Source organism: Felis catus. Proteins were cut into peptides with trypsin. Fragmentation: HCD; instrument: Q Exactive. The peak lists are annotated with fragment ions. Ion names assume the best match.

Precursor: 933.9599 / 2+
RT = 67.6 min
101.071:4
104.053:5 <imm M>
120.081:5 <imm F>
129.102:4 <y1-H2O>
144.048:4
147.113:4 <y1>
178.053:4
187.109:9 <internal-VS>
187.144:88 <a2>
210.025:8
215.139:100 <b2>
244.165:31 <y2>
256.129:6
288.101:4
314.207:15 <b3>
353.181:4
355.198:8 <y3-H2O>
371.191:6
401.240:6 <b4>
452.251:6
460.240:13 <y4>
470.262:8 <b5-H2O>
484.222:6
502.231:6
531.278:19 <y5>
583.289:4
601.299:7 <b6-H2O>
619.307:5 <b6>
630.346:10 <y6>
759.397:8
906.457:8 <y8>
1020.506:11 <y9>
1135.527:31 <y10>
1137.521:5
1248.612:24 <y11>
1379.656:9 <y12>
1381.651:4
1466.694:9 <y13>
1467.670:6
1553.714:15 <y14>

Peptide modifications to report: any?
None.

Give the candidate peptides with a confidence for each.
  TLVSSMIDNFEVASEPK (very high, 99%)

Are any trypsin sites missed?
Count: 0.

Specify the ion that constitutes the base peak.
m/z 215.139 corresponds to b2, i.e. the first 2 residues (TL), charge 1+.

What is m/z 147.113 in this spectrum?
m/z 147.113 is assigned as y1, that is, the last residue (K), charge 1+.